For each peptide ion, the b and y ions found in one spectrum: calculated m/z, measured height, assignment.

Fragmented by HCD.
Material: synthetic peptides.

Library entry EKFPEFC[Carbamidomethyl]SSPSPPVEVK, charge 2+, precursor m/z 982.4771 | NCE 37
147.113	16	y1
246.181	14	y2
258.145	21	b2
375.224	6	y3
405.213	48	b3
474.292	2	y4
502.266	2	b4
571.345	14	y5
631.309	3	b5
668.398	100	y6
755.430	6	y7
778.377	1	b6
780.374	3	y14(2+)
852.483	25	y8
939.515	7	y9
1026.547	8	y10
1112.472	2	b9
1186.577	10	y11
1296.557	3	b11
1333.646	5	y12
1462.688	3	y13
1559.741	9	y14

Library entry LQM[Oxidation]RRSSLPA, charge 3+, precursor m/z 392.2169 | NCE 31
187.108	67	y2
242.150	3	b2
351.197	2	b5(2+)
394.713	3	b6(2+)
438.229	100	b7(2+)
467.250	1	y8(2+)
494.771	83	b8(2+)
531.280	1	y9(2+)
875.452	2	b7

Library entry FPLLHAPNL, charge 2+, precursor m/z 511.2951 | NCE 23
132.102	21	y1
245.128	15	b2
246.145	3	y2
343.198	23	y3
358.213	5	b3
389.235	6	y7(2+)
414.235	12	y4
437.761	100	y8(2+)
445.748	42	b8(2+)
471.297	4	b4
551.294	7	y5
608.355	13	b5
664.378	8	y6
679.393	28	b6
777.462	32	y7
874.515	15	y8
890.488	18	b8

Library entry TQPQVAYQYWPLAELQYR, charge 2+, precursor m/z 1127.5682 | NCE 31
175.119	8	y1
230.114	23	b2
327.166	3	b3
338.182	7	y2
455.225	6	b4
466.241	8	y3
554.293	10	b5
579.325	17	y4
625.330	9	b6
708.367	13	y5
779.405	12	y6
788.394	5	b7
815.407	1	y12(2+)
892.489	4	y7
916.452	4	b8
989.541	100	y8
1013.015	15	y16(2+)
1079.516	4	b9
1175.621	43	y9
1265.595	1	b10
1338.684	31	y10
1466.743	19	y11
1629.806	11	y12
1700.843	10	y13

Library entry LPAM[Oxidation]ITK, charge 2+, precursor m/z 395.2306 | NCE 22
147.113	2	y1
211.144	3	b2
248.160	1	y2
282.181	1	b3
290.162	1	y5(2+)
338.689	100	y6(2+)
361.245	1	y3
429.217	1	b4
508.280	1	y4
542.301	1	b5
579.317	14	y5
643.348	1	b6
676.370	34	y6

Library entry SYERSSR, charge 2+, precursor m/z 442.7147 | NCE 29
175.119	100	y1
251.103	44	b2
253.146	65	y4(2+)
262.151	13	y2
349.183	33	y3
505.284	9	y4
710.310	32	b6

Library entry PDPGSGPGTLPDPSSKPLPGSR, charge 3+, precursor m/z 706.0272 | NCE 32
175.119	5	y1
213.087	21	b2
313.685	3	y6(2+)
367.161	2	b4
416.225	13	y4
421.248	2	y8(2+)
454.193	2	b5
464.764	2	y9(2+)
511.215	3	b6
513.291	100	y10(2+)
570.804	3	y11(2+)
619.330	17	y12(2+)
626.362	71	y6
675.872	6	y13(2+)
754.457	3	y7
766.337	3	b9
803.433	17	y16(2+)
831.944	13	y17(2+)
841.489	5	y8
875.460	5	y18(2+)
879.421	34	b10
903.971	5	y19(2+)
952.497	16	y20(2+)
1025.574	19	y10
1091.500	9	b12
1237.654	17	y12

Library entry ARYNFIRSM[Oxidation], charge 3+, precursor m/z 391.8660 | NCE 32
166.053	15	y1
228.146	31	b2
253.085	11	y2
253.130	1	b4(2+)
326.664	3	b5(2+)
409.186	100	y3
461.256	7	b7(2+)
505.252	99	b4
522.270	63	y4
652.320	35	b5
669.339	8	y5
765.404	5	b6

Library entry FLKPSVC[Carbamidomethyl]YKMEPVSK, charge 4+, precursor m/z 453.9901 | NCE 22
147.113	6	y1
215.637	10	y4(2+)
234.145	10	y2
261.160	14	b2
287.173	2	b5(2+)
333.213	4	y3
336.708	4	b6(2+)
345.678	1	y6(2+)
375.204	2	b9(3+)
381.184	8	y9(3+)
389.255	2	b3
409.726	2	y7(2+)
414.207	1	y10(3+)
416.723	4	b7(2+)
418.884	1	b10(3+)
430.266	23	y4
461.898	10	b11(3+)
475.569	7	y12(3+)
486.307	1	b4
491.257	17	y8(2+)
494.249	4	b12(3+)
498.255	2	b8(2+)
518.267	100	y13(3+)
555.962	43	y14(3+)
559.309	7	y5
571.273	62	y9(2+)
573.340	10	b5
620.807	5	y10(2+)
627.822	3	b10(2+)
664.323	3	y11(2+)
672.408	7	b6
690.349	6	y6
692.344	13	b11(2+)
712.849	78	y12(2+)
740.870	2	b12(2+)
790.404	1	b13(2+)
818.444	1	y7
832.439	2	b7

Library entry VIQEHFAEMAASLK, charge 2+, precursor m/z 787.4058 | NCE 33
147.113	85	y1
213.160	48	b2
260.197	50	y2
341.218	50	b3
347.229	57	y3
418.266	29	y4
470.261	22	b4
477.738	4	b8(2+)
489.303	26	y5
543.258	13	b9(2+)
552.779	69	y10(2+)
578.776	13	b10(2+)
607.320	44	b5
617.300	13	y11(2+)
620.344	27	y6
657.811	5	b12(2+)
681.330	42	y12(2+)
737.872	46	y13(2+)
749.386	34	y7
754.388	39	b6
820.423	78	y8
825.425	22	b7
954.468	47	b8
967.492	100	y9
1085.508	32	b9
1104.551	73	y10
1156.546	29	b10
1227.583	20	b11
1233.593	41	y11
1314.615	14	b12
1361.652	26	y12
1427.699	2	b13

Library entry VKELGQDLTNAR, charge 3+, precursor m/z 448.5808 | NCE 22
175.119	2	y1
228.171	7	b2
231.127	5	y4(2+)
246.156	4	y2
287.669	6	y5(2+)
328.192	6	b6(2+)
345.182	2	y6(2+)
357.213	2	b3
360.199	25	y3
385.706	25	b7(2+)
409.212	1	y7(2+)
437.723	3	y8(2+)
442.248	4	b8(2+)
461.247	100	y4
470.297	5	b4
492.772	4	b9(2+)
494.265	1	y9(2+)
527.319	3	b5
558.786	2	y10(2+)
574.331	18	y5
585.312	1	b11(2+)
622.833	16	y11(2+)
655.377	4	b6
689.358	26	y6
770.404	38	b7
874.438	1	y8
883.488	3	b8